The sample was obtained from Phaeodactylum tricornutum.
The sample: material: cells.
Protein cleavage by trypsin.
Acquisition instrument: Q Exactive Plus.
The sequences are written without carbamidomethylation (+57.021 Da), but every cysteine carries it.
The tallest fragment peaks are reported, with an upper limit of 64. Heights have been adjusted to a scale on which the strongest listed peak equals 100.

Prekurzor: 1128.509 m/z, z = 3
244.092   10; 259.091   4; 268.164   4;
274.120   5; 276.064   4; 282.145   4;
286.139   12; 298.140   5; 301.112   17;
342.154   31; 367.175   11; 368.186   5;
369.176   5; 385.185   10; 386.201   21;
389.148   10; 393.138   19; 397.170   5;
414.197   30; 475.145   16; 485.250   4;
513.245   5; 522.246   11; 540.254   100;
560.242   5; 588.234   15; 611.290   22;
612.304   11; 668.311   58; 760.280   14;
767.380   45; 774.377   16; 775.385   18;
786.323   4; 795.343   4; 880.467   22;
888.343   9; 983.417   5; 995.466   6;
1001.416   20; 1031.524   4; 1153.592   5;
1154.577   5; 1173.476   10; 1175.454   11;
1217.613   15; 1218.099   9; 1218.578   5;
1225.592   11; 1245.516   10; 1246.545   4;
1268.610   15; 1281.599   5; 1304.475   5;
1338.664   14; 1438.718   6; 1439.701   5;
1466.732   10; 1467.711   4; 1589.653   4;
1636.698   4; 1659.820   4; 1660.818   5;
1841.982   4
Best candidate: AGGDLPM(ox)DDIGDATNEEVEGLDCLIVGAPTWH
Assignment confidence: high, 85%
Could also be: AGGDLP(ox)MDDIGDATNEEVEGLDCLIVGAPTWH (very low, 5%)
PTMs: oxidation on M7
Monoisotopic mass: 3382.4970 Da
Bonds covered: 14 of 31
Protein's organism: Phaeodactylum tricornutum
Specificity: one end was not made by the enzyme
Fragment matches for the first candidate: [(244.092, "int NE"), (259.091, "int EE"), (274.120, "int CL"), (276.064, "int DC"), (286.139, "int GDL"), (301.112, "b4"), (342.154, "y2"), (367.175, "int PTW-H2O"), (385.185, "int PTW"), (386.201, "a5"), (389.148, "int LDC"), (414.197, "b5"), (475.145, "int PM(ox)DD"), (522.246, "y4-H2O"), (540.254, "y4"), (588.234, "int PM(ox)DDI"), (611.290, "y5"), (668.311, "y6"), (767.380, "y7"), (775.385, "y14-H2O++"), (880.467, "y8"), (888.343, "b9"), (983.417, "b10-H2O"), (1001.416, "b10"), (1153.592, "y10"), (1173.476, "b12"), (1268.610, "y11"), (1438.718, "y13")]